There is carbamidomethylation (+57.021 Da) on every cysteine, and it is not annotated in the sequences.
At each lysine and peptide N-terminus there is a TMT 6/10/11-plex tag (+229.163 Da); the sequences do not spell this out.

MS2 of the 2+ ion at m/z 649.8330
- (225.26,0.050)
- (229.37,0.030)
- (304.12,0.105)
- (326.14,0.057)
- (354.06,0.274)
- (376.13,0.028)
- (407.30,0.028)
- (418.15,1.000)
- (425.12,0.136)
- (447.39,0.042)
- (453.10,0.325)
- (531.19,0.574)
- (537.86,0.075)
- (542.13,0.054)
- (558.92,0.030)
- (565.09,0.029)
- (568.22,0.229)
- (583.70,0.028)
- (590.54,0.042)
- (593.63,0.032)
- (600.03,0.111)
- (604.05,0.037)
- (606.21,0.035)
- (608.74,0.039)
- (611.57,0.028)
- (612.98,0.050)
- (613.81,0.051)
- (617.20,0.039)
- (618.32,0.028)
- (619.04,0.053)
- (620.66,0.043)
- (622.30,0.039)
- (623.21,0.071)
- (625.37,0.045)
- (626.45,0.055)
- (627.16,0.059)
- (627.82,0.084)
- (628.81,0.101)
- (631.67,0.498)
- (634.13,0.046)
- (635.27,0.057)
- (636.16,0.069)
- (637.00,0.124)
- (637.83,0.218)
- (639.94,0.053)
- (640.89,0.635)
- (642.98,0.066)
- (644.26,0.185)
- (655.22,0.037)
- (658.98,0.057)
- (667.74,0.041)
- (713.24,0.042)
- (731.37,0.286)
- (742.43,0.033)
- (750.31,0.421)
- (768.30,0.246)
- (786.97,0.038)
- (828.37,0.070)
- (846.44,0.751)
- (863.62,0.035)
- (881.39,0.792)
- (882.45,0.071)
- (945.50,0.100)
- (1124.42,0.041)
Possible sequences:
#1 STLTVDT[Phospho]PR	0.98
Modified residues: phosphorylation on T7
Formula: C49[13C]4H93N13[15N]O21P
Theoretical neutral mass: 1297.6482 Da
Intensity explained: 55%
From protein: Protein SIA1 (SIA1, Q12212)
Organism: Saccharomyces cerevisiae
Precursor neutral mass: 1297.651 Da
Order not shown by the fragments: S1-T2, T4-V5, T7-P8
Labelled peaks:
b2: 418.15
y7: 881.39
b6: 846.44
prec-H2O 2+: 640.89
b3: 531.19
y3: 453.10
b5: 731.37
y6: 768.30
y4: 568.22
y7 iso1: 882.45
b6-H2O: 828.37
b8: 1124.42

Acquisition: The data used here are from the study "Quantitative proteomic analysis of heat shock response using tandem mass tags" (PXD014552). The sample comes from Saccharomyces cerevisiae. The sample: run type: fraction series; method: TMT 2-plex, multinotch SPS-MS3, Orbitrap Fusion. Fragment masses are of low resolution, good to about 0.5 m/z.